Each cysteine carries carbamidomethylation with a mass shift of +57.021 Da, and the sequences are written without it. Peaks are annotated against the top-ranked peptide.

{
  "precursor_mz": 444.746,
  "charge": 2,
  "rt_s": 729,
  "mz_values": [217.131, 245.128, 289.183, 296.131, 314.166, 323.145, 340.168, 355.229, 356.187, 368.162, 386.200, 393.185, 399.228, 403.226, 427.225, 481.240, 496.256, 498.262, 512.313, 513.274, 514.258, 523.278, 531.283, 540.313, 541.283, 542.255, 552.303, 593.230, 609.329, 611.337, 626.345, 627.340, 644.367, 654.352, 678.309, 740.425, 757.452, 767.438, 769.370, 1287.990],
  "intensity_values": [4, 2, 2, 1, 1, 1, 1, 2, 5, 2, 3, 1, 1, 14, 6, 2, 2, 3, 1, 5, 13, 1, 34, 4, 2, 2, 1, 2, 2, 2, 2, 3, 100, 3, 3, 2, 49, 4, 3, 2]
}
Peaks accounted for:
289.183 → y3 +AAK
403.226 → y4 +N
531.283 → y5 +Q
644.367 → y6 +I
757.452 → y7 +L
245.128 → b2 +ML
386.200 → y4-NH3
514.258 → y5-NH3
627.340 → y6-NH3
740.425 → y7-NH3
217.131 → a2
355.229 → LIQ internal
356.187 → IQN internal
427.225 → IQNA internal
Sequence: MLIQNAAK
Confidence: 99%
Could also be: none
Elemental formula: C38H69N11O11S | Monoisotopic mass: 887.4899 Da | Bond coverage: 5 of 7 | Order not shown by the fragments: A6-K8

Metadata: Sample species: Periconia digitata. Proteomic data were generated to support genome annotation of the fungus Periconia digitata, grown in several liquid media. Mycelium proteins were extracted sequentially with different buffers and analysed by LC-MS/MS. Experimental condition: strain: Y3 (CNCM I-4278); material: mycelium. Protease: trypsin. MS used: timsTOF Pro.